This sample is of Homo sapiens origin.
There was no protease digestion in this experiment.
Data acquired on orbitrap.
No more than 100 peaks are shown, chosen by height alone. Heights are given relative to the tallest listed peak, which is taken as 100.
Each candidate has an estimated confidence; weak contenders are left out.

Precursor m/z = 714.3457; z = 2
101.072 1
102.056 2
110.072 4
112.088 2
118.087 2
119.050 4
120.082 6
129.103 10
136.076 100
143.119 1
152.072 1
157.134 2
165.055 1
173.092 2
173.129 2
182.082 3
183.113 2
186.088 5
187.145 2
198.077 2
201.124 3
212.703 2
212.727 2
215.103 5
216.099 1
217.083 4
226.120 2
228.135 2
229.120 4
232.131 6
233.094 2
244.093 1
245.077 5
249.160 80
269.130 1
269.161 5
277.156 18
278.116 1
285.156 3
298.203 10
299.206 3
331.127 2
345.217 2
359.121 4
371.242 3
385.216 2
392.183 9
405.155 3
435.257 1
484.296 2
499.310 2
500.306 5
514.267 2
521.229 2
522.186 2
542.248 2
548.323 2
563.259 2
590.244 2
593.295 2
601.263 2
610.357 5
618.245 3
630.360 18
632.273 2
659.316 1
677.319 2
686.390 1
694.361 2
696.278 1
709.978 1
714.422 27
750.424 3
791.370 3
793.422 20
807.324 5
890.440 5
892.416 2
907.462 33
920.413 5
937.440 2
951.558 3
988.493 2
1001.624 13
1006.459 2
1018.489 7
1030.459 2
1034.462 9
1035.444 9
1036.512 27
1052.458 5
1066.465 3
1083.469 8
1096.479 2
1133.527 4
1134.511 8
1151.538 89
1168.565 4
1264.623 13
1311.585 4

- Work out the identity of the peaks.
  118.087 y1 +V | 232.131 y2 +N | 345.217 y3 +I | 630.360 y5 +ER | 793.422 y6 +Y | 907.462 y7 +N | 1036.512 y8 +E | 1151.538 y9 +D | 1264.623 y10 +L | 277.156 b2 +YL | 392.183 b3 +D | 521.229 b4 +E | 542.248 b8++ | 215.103 y2-NH3 | 890.440 y7-NH3 | 1133.527 y9-H2O | 1134.511 y9-NH3 | 618.245 b5-NH3 | 249.160 a2 | 201.124 int LD-CO | 216.099 int EN-CO | 217.083 int DE-CO | 228.135 int IN | 229.120 int LD | 244.093 int EN | 245.077 int DE | 278.116 int NY | 359.121 int DEN | 522.186 int DENY | 563.259 int NYER | 102.056 immonium E | 112.088 immonium R-NH3 | 136.076 immonium Y

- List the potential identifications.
  YLDENYERINV (prob. 99%)

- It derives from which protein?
  Integral membrane protein 2C (ITM2C, Q9NQX7), residues 121 to 131.

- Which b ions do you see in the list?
  b2, b3, b4 and b8.